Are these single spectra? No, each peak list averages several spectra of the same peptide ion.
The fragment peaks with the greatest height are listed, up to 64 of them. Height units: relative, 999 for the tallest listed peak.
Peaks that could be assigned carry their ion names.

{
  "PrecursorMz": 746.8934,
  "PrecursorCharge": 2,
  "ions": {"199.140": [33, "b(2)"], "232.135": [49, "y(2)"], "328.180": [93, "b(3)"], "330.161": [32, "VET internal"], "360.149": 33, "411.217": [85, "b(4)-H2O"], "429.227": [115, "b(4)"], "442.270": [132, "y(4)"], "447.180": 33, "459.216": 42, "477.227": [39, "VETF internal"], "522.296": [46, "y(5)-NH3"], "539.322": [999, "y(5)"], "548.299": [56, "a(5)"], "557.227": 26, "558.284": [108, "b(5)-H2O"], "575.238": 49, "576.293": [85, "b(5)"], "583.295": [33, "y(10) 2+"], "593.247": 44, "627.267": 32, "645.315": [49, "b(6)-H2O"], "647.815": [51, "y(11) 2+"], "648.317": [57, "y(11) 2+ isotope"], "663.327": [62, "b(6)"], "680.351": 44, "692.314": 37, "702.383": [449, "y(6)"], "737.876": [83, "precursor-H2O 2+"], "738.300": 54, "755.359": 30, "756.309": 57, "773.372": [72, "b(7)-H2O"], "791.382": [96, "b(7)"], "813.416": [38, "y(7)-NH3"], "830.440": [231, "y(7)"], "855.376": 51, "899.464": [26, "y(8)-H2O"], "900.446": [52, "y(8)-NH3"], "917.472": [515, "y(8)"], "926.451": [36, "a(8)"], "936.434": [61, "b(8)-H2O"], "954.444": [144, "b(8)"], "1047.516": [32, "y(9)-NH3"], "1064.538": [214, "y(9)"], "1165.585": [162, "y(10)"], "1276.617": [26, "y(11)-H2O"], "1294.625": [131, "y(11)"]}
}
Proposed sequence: VVETFSQYPPLGR (prob. 99%)
Mods: none
Theoretical neutral mass: 1491.7722 Da
Intensity explained: 89%
Cleavages seen: 9 of 12
Residues whose order the peaks leave open: P10-L11, G12-R13

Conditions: The sample originates from Zea mays. For these spectra the fragmentation method was CID.